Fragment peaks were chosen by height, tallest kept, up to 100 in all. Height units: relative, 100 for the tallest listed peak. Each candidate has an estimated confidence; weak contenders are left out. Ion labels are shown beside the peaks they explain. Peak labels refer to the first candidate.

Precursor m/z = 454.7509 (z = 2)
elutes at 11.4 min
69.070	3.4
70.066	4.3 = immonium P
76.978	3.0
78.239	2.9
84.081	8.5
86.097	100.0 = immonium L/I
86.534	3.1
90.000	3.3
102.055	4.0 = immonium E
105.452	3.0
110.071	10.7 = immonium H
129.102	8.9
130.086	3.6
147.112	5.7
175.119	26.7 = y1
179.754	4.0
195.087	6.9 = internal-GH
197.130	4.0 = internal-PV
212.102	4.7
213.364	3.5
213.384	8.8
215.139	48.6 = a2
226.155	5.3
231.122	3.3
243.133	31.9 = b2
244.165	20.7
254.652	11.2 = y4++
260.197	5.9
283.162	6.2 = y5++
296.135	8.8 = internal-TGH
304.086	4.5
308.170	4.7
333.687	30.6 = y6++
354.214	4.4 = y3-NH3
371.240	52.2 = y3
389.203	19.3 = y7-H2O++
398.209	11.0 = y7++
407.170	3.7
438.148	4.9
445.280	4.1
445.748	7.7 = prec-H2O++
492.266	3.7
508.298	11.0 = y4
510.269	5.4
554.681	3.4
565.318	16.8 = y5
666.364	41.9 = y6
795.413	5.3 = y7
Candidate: IETGHPVR 99%
Mods: none; Formula: C39H65N13O12; Mass error: -0.3 ppm; Bonds covered: 6 of 7; Residues whose order the peaks leave open: P6-V7

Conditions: Sampled organism(s): Maribacter sp. MAR_2009_72. Sample details: strain: MAR_2009_72 (DSM 29384); material: cells; medium: HaHa_100V with 0.3 g/L casamino acids; treatment: galactose; dose: 2 g/L; time: harvest at OD600 0.25. The digest was prepared with trypsin. Precursors were fragmented using HCD; instrument: Q Exactive HF.